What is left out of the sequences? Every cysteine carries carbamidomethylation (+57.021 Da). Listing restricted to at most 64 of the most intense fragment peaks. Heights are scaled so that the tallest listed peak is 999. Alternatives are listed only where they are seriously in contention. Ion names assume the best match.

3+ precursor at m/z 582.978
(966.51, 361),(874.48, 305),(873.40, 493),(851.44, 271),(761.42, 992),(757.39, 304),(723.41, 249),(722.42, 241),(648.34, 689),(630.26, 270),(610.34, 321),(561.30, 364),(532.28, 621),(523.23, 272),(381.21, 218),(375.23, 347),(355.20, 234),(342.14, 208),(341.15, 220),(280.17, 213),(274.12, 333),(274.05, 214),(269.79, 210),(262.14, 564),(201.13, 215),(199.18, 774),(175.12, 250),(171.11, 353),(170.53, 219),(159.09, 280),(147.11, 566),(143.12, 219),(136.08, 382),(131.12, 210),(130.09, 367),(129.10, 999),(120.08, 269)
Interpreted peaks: 147.11 [y1 +K] | 262.14 [y2 +D] | 375.23 [y3 +L] | 561.30 [y4 +W] | 648.34 [y5 +S] | 761.42 [y6 +I] | 381.21 [y6++] | 873.40 [b7] | 129.10 [y1-H2O] | 130.09 [y1-NH3] | 199.18 [a2] | 274.12 [SW internal] | 159.09 [imm(W)]
Potential peptides:
1. ILDKCNEIISWLDK, probability 99%
PTMs: only the fixed ones | Chemical formula: C78H127N19O24S | Theoretical neutral mass: 1745.9022 Da | Explained intensity: 51% | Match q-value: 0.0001

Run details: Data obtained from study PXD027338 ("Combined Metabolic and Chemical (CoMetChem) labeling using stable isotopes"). The sample was prepared from Mus musculus. The study develops CoMetChem, combining metabolic labeling with [U-13C]-glucose and chemical acetylation with 13C4,D6-acetic anhydride, to measure site-specific histone lysine acetylation and deacetylation dynamics. Mouse macrophage cells were switched from unlabeled to labeled glucose and histones were collected at time points up to 24 h, with histone deacetylase inhibitors or DMSO control. The deposited runs cover a control time series. Conditions of this sample: strain: RAW 264.7; material: histones from macrophage cell nuclei; extract: acid extraction, chemical acetylation with 13C4,D6-acetic anhydride, tryptic digest; method: nano-LC-MS/MS, Orbitrap, DDA with inclusion list. The proteins had been digested by trypsin. Fragment ions were generated by HCD.